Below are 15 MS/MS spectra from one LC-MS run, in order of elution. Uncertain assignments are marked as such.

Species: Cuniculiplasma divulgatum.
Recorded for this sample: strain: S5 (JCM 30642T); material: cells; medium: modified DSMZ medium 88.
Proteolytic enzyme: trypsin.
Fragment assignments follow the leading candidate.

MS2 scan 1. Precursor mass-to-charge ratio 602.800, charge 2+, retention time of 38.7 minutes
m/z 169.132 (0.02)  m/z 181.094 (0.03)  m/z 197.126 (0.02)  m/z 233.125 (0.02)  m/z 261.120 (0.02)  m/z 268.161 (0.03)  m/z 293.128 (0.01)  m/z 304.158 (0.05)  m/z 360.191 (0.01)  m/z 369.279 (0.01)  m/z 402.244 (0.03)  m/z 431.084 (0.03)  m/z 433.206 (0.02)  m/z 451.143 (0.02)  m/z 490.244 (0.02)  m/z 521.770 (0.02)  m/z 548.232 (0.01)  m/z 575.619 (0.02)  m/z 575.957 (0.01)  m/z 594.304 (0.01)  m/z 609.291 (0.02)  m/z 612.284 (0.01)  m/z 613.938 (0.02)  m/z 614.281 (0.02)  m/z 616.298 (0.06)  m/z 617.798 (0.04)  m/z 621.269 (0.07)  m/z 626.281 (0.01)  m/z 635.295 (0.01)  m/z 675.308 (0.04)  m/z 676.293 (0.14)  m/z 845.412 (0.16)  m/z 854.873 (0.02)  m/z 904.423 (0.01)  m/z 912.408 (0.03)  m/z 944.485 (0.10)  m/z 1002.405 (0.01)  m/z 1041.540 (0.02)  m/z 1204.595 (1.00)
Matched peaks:
y2 +ER	304.158
y5 +QQD	675.308
y7 +AV	845.412
y8 +V	944.485
y9 +P	1041.540
b2 +YP	261.120
b3 +V	360.191
a2	233.125
precursor	1204.595
Proposed peptide: YPVAVQQDER [very high, 99%]

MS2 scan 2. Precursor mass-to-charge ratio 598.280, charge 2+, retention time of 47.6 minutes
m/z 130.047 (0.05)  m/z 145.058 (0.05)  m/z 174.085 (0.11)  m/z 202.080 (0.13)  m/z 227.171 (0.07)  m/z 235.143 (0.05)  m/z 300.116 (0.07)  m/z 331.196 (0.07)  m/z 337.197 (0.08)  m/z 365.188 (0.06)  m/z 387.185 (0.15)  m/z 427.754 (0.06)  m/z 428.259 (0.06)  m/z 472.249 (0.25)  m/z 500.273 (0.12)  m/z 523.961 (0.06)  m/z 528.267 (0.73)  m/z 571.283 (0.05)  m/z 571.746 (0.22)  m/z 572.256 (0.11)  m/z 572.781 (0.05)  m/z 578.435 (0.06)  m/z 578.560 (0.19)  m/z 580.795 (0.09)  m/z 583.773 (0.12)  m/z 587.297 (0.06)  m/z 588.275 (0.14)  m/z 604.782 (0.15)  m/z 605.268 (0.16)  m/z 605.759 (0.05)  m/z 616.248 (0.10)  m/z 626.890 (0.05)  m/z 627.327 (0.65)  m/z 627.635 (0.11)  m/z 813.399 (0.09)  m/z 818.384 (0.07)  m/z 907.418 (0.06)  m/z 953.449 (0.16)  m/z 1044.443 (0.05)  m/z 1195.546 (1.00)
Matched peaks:
y8	953.449
precursor	1195.546
Proposed peptide: NQGDFELMNK [low, 60%]

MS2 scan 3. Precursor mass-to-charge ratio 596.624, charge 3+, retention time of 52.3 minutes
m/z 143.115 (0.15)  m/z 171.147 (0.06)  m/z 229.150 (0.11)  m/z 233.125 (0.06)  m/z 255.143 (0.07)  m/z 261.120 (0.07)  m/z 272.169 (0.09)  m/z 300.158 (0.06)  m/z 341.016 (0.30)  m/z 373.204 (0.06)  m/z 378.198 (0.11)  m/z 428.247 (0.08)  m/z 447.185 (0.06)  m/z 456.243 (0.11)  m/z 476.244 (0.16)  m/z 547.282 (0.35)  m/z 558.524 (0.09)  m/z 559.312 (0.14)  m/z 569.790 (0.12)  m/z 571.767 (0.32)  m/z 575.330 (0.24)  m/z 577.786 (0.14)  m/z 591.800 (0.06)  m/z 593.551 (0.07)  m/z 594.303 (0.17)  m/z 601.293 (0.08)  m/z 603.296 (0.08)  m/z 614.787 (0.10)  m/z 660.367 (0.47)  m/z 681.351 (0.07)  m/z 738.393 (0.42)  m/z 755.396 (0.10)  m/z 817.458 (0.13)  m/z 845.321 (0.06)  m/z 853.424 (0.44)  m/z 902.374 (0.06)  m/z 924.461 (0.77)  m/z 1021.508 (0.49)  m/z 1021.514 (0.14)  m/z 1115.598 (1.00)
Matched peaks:
y3 +PEK	373.204
y7	755.396
y7++	378.198
b7-H2O	902.374
Proposed peptide: EVYEDHFIPADVPEK [low, 60%]

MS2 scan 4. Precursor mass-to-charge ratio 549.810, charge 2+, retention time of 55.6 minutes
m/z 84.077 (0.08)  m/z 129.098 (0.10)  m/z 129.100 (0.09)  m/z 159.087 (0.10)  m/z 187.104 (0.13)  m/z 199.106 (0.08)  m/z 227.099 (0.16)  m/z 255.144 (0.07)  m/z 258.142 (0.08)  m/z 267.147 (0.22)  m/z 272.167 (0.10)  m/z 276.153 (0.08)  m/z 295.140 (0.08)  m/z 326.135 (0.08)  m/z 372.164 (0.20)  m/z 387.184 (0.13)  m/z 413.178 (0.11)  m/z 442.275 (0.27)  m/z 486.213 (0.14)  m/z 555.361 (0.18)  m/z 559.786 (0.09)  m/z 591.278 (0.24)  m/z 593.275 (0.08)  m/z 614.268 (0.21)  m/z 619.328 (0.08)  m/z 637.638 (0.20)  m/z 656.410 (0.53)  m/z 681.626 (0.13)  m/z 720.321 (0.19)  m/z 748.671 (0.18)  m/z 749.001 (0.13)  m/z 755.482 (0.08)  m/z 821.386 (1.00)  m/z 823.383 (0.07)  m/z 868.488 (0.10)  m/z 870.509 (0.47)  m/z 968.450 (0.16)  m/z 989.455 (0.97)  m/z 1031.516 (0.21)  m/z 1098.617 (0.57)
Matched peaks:
y2 +PR	272.167
y4 +GL	442.275
y5 +L	555.361
y6 +T	656.410
y7 +V	755.482
y8 +D	870.509
y2-NH3	255.144
b3-H2O	326.135
precursor	1098.617
Proposed peptide: EVDVTLGLPR [very high, 99%]

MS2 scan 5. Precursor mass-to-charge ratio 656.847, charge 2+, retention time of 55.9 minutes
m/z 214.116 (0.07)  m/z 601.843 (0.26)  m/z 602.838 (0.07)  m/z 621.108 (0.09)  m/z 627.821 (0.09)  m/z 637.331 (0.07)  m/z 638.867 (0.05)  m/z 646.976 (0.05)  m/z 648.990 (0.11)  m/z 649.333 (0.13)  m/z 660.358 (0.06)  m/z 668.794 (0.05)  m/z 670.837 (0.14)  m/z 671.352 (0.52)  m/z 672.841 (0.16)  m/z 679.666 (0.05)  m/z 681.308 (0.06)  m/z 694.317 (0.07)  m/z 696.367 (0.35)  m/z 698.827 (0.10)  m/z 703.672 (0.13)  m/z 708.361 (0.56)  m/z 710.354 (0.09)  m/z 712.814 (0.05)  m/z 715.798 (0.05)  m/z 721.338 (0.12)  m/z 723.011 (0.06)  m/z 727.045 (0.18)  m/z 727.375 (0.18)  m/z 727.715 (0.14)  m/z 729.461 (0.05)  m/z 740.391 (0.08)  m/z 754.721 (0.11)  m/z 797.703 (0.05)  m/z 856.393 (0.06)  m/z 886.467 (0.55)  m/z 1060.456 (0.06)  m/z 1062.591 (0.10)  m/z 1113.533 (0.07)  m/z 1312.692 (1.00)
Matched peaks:
y6	708.361
precursor	1312.692
Proposed peptide: HGSPILIFDDAK [low, 60%]

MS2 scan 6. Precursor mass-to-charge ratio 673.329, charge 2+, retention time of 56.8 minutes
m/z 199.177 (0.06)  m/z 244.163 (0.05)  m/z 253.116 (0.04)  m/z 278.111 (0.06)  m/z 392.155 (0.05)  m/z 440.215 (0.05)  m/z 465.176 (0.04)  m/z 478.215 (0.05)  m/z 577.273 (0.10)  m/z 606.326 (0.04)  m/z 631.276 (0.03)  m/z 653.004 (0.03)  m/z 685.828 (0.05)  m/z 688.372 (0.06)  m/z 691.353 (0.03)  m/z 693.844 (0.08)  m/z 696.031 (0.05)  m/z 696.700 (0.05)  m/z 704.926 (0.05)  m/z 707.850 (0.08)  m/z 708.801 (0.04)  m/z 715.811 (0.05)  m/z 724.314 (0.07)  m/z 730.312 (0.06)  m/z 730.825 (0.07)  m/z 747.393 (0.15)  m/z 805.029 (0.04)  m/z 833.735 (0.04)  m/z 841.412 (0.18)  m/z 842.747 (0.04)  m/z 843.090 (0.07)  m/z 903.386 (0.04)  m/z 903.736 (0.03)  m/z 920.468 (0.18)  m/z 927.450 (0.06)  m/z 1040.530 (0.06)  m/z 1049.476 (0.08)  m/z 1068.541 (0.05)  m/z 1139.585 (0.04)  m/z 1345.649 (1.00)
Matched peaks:
y2 +PK	244.163
y7	841.412
y9 +NI	1068.541
b2 +YN	278.111
b3 +N	392.155
Proposed peptide: YNNISFSEFPK [high, 90%]

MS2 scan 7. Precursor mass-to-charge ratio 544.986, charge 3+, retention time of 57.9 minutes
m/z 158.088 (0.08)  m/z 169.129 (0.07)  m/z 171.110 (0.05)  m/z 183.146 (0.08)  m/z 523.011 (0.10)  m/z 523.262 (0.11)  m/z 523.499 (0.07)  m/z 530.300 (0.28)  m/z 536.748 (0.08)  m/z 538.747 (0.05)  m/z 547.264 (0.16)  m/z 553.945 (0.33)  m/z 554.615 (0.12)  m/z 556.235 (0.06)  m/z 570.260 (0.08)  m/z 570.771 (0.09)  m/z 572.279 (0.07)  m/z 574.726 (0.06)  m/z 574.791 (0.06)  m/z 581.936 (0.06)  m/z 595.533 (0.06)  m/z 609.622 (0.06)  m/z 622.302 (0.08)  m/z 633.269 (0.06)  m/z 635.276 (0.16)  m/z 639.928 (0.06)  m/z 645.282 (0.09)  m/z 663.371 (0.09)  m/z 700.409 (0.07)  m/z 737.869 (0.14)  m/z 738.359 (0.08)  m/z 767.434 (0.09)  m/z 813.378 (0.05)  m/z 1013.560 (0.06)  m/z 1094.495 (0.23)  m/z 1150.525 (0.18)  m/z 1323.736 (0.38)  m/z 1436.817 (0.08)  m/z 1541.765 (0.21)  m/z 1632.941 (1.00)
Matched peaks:
y9	1013.560
y12 +PGR	1323.736
y13 +L	1436.817
y14++ +P	767.434
b7-NH3	700.409
precursor	1632.941
Proposed peptide: VPLPGRPIIELTGDR [high, 90%]

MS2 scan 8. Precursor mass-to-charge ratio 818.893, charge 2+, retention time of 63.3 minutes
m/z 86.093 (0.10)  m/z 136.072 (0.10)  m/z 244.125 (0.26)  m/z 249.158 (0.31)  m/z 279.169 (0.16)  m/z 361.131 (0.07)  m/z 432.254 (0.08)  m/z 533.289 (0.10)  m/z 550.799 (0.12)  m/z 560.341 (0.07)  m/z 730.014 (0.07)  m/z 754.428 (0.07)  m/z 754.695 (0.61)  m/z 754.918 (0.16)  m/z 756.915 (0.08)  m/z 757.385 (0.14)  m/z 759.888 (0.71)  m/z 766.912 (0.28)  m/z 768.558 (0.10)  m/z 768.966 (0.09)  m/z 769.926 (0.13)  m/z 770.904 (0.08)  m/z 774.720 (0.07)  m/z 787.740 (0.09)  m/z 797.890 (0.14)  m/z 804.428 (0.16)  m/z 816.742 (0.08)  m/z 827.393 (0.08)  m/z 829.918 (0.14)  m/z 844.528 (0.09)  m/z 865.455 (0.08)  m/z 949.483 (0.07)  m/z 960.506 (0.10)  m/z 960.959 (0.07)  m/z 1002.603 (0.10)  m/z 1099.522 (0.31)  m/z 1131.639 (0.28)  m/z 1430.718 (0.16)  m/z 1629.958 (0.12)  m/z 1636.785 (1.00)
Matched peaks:
y10	1099.522
precursor	1636.785
Proposed peptide: INYFPANIMPDEGR [low, 60%]

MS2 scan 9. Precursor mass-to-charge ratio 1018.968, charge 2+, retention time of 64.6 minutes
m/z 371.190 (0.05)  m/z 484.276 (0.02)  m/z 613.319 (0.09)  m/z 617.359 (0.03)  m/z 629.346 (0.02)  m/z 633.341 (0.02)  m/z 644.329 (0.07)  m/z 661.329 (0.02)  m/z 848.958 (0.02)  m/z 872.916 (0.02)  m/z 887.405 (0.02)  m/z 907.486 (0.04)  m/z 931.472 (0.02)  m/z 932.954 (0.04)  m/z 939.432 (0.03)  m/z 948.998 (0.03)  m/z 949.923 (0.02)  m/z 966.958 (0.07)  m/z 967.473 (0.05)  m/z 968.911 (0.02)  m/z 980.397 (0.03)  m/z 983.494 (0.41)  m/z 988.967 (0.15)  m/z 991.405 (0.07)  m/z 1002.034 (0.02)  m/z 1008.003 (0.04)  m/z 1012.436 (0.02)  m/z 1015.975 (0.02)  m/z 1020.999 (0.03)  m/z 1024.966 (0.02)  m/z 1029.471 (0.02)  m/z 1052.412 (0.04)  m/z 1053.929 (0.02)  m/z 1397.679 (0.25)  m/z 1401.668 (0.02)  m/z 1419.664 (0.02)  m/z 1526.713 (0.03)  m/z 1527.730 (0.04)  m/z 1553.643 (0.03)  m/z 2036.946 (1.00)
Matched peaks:
y7	887.405
precursor	2036.946
Proposed peptide: C(+57.02)GIVIDESYIDQGPEWR [low, 60%]

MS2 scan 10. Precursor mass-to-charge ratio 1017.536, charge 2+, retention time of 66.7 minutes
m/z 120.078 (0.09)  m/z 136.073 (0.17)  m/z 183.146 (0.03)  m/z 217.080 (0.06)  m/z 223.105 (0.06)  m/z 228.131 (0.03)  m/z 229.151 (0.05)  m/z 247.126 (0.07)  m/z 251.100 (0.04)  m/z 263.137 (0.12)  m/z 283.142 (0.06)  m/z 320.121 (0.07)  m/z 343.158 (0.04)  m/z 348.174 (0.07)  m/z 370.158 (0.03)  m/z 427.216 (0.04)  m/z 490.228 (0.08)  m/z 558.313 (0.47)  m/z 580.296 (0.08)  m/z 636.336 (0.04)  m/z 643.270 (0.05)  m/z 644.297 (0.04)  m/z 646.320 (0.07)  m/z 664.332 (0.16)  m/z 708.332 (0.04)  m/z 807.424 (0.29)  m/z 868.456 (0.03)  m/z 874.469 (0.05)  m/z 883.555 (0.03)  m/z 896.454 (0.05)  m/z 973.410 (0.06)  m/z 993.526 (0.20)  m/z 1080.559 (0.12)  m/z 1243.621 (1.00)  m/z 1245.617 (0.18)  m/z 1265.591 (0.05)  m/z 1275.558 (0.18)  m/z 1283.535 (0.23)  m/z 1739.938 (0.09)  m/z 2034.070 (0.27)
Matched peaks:
y8	883.555
y16	1739.938
b3-H2O	348.174
precursor	2034.070
Proposed peptide: FFASEHFGVEPQIITLAK [low, 60%]

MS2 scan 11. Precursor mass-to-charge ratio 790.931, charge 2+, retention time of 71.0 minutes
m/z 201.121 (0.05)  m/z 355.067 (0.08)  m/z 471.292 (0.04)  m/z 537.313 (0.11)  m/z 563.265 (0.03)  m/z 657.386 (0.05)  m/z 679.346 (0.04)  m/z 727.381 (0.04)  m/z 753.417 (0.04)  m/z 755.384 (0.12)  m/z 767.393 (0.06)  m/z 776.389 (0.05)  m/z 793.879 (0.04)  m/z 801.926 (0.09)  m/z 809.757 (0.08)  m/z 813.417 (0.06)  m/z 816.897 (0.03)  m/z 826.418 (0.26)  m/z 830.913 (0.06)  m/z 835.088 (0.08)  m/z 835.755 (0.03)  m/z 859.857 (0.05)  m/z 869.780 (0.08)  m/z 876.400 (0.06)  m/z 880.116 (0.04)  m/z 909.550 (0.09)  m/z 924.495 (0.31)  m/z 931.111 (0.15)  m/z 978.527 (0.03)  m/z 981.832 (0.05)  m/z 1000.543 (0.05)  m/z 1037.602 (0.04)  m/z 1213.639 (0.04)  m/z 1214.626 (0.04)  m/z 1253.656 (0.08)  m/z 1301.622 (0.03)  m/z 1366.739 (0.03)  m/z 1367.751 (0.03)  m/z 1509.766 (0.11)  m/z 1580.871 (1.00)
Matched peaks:
y7	924.495
y10 +DTL	1253.656
y11 +I	1366.739
b6	657.386
precursor	1580.871
y11 isotope	1367.751
Proposed peptide: TLIDTLPQFYITR [high, 90%]

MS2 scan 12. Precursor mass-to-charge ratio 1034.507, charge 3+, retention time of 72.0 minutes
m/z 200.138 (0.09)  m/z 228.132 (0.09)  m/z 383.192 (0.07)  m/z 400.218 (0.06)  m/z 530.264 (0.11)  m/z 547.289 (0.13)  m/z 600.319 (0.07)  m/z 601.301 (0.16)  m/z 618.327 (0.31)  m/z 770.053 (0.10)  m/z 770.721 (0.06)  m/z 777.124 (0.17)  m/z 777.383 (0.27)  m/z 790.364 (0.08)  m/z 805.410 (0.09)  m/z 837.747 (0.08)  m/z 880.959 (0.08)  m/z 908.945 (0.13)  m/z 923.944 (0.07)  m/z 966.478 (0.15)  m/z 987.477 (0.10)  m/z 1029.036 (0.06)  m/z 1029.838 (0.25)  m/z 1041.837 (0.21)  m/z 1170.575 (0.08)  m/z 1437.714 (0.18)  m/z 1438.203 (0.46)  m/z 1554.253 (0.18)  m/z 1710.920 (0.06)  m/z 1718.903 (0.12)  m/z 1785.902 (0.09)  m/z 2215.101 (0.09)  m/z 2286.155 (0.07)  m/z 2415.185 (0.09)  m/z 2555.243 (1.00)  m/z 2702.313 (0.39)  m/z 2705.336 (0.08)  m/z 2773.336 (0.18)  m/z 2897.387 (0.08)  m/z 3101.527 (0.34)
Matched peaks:
y18++	987.477
y21 +GAI	2215.101
y25	2555.243
y26 +F	2702.313
y27 +A	2773.336
y28++ +T	1437.714
b2 +QV	228.132
b4 +TA	400.218
b5 +F	547.289
b6 +A	618.327
b4-NH3	383.192
b5-NH3	530.264
b6-H2O	600.319
b6-NH3	601.301
a2	200.138
precursor	3101.527
Proposed peptide: QVTAFAPGDGAINYIDEHDEVLVEGIGGSK [low, 60%]

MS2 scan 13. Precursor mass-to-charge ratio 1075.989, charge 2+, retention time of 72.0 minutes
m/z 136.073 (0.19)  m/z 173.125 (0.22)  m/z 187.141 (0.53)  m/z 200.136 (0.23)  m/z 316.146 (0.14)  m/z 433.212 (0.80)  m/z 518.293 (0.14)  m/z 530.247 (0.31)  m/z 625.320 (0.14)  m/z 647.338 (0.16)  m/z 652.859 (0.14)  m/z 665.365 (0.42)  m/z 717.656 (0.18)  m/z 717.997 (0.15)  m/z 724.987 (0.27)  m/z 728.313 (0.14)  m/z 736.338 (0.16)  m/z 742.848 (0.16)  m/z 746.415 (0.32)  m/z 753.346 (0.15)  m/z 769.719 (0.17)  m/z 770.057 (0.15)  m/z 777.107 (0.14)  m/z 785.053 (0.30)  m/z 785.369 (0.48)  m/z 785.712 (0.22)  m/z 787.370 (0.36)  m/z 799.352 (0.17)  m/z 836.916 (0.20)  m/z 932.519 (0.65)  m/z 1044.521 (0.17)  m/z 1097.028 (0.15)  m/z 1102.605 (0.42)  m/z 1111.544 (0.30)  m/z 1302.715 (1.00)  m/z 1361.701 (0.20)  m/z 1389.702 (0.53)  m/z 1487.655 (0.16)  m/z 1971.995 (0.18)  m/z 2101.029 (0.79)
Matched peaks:
y6	753.346
immonium Y	136.073
Proposed peptide: MANDSQFGLASYLFTEDNK [low, 60%]

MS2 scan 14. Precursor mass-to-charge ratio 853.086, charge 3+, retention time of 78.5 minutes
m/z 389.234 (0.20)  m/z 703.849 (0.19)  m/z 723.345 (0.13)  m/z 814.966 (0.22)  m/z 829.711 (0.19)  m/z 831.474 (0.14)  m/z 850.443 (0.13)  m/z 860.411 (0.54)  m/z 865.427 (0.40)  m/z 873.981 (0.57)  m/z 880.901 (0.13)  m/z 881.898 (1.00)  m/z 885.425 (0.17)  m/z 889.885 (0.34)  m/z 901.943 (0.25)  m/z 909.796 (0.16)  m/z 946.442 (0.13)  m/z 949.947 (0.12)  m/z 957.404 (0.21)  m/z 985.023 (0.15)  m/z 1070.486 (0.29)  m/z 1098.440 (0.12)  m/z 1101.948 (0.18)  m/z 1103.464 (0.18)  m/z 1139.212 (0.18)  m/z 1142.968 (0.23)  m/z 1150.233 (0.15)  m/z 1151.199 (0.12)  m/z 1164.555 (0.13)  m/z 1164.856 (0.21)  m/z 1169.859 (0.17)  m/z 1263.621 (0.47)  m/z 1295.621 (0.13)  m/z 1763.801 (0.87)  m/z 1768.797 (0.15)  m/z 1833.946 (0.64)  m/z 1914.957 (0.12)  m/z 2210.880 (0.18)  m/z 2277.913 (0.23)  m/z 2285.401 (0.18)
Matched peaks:
y8	957.404
y9 +L	1070.486
Proposed peptide: TGGVSFESPAILASGILDENGYTMK [low, 60%]

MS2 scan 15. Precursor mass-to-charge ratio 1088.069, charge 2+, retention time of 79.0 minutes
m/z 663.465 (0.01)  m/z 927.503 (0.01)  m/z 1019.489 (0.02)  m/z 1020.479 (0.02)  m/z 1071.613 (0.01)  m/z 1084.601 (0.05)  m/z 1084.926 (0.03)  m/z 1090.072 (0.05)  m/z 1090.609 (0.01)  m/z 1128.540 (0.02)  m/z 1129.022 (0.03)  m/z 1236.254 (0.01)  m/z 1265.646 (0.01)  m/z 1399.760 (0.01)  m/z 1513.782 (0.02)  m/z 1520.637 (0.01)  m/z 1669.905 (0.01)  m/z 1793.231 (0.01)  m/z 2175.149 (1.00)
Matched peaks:
y13	1399.760
y14 +N	1513.782
y16 +GV	1669.905
precursor	2175.149
Proposed peptide: SFTVAGVNPVEMLTGPIDVTK [low, 60%]